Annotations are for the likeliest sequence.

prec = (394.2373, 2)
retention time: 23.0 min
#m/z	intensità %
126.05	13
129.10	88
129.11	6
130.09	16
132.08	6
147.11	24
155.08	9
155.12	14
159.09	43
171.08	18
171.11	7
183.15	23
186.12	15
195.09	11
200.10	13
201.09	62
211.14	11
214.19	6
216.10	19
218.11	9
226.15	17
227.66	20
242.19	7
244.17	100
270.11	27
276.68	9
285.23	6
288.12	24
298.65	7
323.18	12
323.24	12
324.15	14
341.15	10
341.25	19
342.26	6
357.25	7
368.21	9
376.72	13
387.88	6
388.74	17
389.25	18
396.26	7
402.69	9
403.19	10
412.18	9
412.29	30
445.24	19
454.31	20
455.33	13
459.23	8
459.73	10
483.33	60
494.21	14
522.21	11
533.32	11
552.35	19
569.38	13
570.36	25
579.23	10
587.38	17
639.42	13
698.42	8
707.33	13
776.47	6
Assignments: 218.11 = y2 +QA, 242.19 = b2 +KL, 341.25 = b3 +V, 412.29 = b4 +A, 483.33 = b5 +A, 570.36 = b6 +S, 698.42 = b7 +Q, 200.10 = y2-H2O, 201.09 = y2-NH3, 288.12 = y3-NH3, 323.24 = b3-H2O, 552.35 = b6-H2O, 276.68 = b6-H2O++, 214.19 = a2
Peptide call: KLVAASQA
How sure: secure
Mods: none
Molecular formula: C34H62N10O11
Share of listed intensity explained: 27%
Cleavages seen: 6 of 7
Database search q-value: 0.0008
Organism: Homo sapiens
Observed mass: 786.460 Da
Order not fixed by the main ion series: K1-L2

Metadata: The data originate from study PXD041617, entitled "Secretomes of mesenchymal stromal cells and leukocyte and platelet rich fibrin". The biological source of the sample is Homo sapiens. Conditions of this sample: material: L-PRF conditioned medium; extract: conditioned medium, 3 kDa ultrafiltration. Proteolytic enzyme: trypsin. Tandem mass spectra were obtained on LTQ Orbitrap Elite by means of HCD fragmentation.